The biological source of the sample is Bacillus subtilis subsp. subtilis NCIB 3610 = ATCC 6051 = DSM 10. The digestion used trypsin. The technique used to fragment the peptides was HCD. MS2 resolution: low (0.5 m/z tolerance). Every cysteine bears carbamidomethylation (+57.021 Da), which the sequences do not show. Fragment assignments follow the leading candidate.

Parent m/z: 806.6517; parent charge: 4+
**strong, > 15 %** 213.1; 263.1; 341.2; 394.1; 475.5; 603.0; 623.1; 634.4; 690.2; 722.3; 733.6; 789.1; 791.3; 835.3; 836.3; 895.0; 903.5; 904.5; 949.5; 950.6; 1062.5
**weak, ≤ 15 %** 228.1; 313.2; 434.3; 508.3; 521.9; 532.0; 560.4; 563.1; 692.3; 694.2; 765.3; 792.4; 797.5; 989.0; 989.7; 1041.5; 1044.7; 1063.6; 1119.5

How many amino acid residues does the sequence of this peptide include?
Peptide length = 29 residues.

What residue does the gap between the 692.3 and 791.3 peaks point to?
The match is valine (V): gap 99.0, residue mass 99.1.

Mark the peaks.
434.3: y3 +MKR
692.3: y5 +EE
791.3: y6 +V
904.5: y7 +I
1041.5: y8 +H
634.4: y10^2 +PE
733.6: y12^2 +PT
903.5: y15^2 +PDQ
989.0: y17^2 +GN
508.3: b5
623.1: b6 +D
722.3: b7 +V
835.3: b8 +I
949.5: b9 +N
475.5: b9^2
1062.5: b10 +L
532.0: b10^2
1119.5: b11 +G
560.4: b11^2
792.4: y6 M+1
950.6: b9 M+1
1063.6: b10 M+1

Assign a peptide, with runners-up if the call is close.
LAEGHDVINLGQGNPDQPTPEHIVEEMKR, 0.99

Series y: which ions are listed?
y3, y5, y6, y7, y8, y10, y12, y15 and y17.

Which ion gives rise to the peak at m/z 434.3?
Ion y3 is the peak at m/z 434.3: the last 3 residues (MKR), charge 1+.

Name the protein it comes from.
L-glutamine--4-(methylsulfanyl)-2-oxobutanoate aminotransferase (mtnE, O31665), residues 28 to 56.

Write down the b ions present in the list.
b5, b6, b7, b8, b9, b10 and b11.